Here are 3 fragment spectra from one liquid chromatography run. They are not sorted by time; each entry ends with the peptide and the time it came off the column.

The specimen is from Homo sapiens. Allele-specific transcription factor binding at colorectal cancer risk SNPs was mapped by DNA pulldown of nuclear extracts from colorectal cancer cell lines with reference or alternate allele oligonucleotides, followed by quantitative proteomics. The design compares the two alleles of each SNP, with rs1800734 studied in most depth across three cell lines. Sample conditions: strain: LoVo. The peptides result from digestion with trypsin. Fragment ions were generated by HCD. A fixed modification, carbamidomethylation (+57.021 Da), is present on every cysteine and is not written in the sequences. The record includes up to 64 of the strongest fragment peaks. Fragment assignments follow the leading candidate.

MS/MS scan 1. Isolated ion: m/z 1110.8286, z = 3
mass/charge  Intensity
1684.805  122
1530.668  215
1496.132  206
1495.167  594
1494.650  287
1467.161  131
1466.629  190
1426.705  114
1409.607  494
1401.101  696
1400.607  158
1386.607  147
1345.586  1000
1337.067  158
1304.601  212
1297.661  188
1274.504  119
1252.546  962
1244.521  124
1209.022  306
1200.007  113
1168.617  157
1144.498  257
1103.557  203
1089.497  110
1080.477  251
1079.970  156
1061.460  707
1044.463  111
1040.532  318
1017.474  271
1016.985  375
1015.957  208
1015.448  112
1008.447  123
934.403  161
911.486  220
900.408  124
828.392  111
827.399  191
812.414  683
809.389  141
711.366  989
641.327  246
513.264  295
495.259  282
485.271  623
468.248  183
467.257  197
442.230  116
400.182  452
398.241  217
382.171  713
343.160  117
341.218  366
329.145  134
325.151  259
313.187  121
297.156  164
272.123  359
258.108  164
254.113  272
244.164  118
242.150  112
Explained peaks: 244.16 is y2 +PK, 341.22 is y3 +P, 398.24 is y4 +G, 485.27 is y5 +S, 711.37 is y7 +PE, 812.41 is y8 +T, 911.49 is y9 +V, 1040.53 is y10 +E, 1168.62 is y11 +K, 1297.66 is y12 +E, 1426.71 is y13 +E, 1684.81 is y15 +EE, 900.41 is y16^2+ +D, 1015.45 is y18^2+ +TE, 1079.97 is y19^2+ +E, 1144.50 is y20^2+ +E, 1209.02 is y21^2+ +E, 1252.55 is y22^2+ +S, 1345.59 is y23^2+ +W, 1409.61 is y24^2+ +Q, 1494.65 is y26^2+ +GI, 272.12 is b3 +EAA, 343.16 is b4 +A, 400.18 is b5 +G, 513.26 is b6 +I, 641.33 is b7 +Q, 827.40 is b8 +W, 467.26 is y5-H2O, 468.25 is y5-NH3, 1200.01 is y21-H2O^2+, 1337.07 is y23-NH3^2+, 1400.61 is y24-H2O^2+, 1401.10 is y24-NH3^2+, 254.11 is b3-H2O, 325.15 is b4-H2O, 382.17 is b5-H2O, 495.26 is b6-H2O, 809.39 is b8-H2O, 242.15 is int. IQ, 313.19 is int. AAGI, 1015.96 is y18^2+ M+1, 1080.48 is y19^2+ M+1
Suggested sequence: EAAAGIQWSEEETEDEEEEKEVTPESGPPK
Reliability: 0.99
Other possibilities: none in contention
Elution time: 74.1 minutes

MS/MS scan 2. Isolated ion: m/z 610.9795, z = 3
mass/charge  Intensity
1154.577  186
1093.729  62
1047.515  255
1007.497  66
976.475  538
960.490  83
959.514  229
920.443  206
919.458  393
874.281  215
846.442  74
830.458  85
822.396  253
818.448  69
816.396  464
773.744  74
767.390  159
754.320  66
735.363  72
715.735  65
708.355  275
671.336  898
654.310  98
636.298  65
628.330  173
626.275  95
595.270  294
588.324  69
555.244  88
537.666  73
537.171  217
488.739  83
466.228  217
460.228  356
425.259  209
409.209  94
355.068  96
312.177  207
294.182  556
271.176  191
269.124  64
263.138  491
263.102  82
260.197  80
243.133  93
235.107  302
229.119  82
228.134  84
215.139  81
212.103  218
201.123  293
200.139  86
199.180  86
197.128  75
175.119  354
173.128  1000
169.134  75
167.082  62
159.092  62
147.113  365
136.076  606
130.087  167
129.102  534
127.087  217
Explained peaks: 147.11 is y1 +K, 294.18 is y2 +F, 409.21 is y3 +D, 466.23 is y4 +G, 595.27 is y5 +E, 708.36 is y6 +L, 822.40 is y7 +N, 919.46 is y8 +P, 460.23 is y8^2+, 976.48 is y9 +G, 488.74 is y9^2+, 1047.52 is y10 +A, 271.18 is b2 +(carb)-VK, 671.34 is b6, 129.10 is y1-H2O, 130.09 is y1-NH3, 127.09 is b2-H2O^2+, 654.31 is b6-NH3, 767.39 is b7-NH3, 269.12 is int. GPN, 626.28 is int. PNLEGD
Suggested sequence: (carb)-VKGDLDIAGPNLEGDFK
Reliability: 0.99
Other possibilities: none in contention
Elution time: 111.9 minutes

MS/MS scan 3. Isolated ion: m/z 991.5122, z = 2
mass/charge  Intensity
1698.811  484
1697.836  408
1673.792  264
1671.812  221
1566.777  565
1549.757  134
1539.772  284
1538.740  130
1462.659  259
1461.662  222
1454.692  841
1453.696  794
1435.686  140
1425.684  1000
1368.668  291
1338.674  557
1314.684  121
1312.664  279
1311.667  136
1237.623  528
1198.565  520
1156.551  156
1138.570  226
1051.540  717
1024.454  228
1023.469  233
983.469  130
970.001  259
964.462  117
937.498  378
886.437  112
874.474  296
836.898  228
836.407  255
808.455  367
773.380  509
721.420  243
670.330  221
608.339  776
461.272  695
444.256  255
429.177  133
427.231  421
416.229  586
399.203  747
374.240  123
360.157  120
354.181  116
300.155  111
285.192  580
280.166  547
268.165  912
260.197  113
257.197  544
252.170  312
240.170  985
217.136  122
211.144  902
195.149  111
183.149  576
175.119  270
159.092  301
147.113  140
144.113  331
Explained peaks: 147.11 is y1 +K, 260.20 is y2 +I, 374.24 is y3 +N, 461.27 is y4 +S, 608.34 is y5 +F, 721.42 is y6 +I, 808.46 is y7 +S, 937.50 is y8 +E, 1051.54 is y9 +N, 1237.62 is y10 +W, 1338.67 is y11 +T, 1453.70 is y12 +D, 1566.78 is y13 +L, 285.19 is b2 +(carb)-KL, 416.23 is b3 +M, 1435.69 is y12-H2O, 1549.76 is y13-NH3, 268.17 is b2-NH3, 399.20 is b3-NH3, 1156.55 is b9-H2O, 144.11 is a1, 257.20 is a2, 360.16 is int. MLD, 159.09 is W immonium, 1454.69 is y12 M+1
Suggested sequence: (carb)-KLMLDTWNESIFSNIK
Reliability: 0.99
Other possibilities: none in contention
Elution time: 189.6 minutes